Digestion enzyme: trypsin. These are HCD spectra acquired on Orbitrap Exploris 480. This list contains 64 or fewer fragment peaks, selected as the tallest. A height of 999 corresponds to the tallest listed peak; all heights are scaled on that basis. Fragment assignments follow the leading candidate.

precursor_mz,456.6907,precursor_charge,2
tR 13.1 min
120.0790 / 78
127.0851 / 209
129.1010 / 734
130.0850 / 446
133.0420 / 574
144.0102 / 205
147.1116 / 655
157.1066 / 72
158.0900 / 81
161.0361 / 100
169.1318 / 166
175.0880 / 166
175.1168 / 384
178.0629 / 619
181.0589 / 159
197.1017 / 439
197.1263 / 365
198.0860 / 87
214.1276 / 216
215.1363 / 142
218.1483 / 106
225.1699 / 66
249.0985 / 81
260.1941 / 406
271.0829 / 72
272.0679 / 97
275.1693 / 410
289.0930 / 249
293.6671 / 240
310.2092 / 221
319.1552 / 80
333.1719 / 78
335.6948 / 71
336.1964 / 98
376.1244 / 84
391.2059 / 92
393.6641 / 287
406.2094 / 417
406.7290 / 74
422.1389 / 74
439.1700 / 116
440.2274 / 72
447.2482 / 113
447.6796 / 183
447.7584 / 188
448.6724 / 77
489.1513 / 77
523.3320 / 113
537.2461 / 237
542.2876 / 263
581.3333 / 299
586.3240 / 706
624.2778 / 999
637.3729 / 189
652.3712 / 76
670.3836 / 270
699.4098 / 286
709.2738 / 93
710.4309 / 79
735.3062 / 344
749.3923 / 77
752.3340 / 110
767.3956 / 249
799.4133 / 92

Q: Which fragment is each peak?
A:
  147.11 y1+
  218.15 y2+
  275.17 y3+
  406.21 y4+
  537.25 y5+
  624.28 y6+
  752.33 y7+
  289.09 b2+
  376.12 b3+
  129.10 y1-H2O+
  130.09 y1-NH3+
  735.31 y7-NH3+
  271.08 b2-H2O+
  272.07 b2-NH3+
  489.15 b4-H2O+
  133.04 a1+
  447.68 prec-H2O++

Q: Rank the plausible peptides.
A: C[Carbamidomethyl]QSMMGAK, probability 0.99

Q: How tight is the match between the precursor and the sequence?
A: From the calculated m/z, 456.6904, an error of +0.6 ppm follows.

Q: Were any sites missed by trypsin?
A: Zero.

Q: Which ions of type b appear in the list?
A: b2 and b3.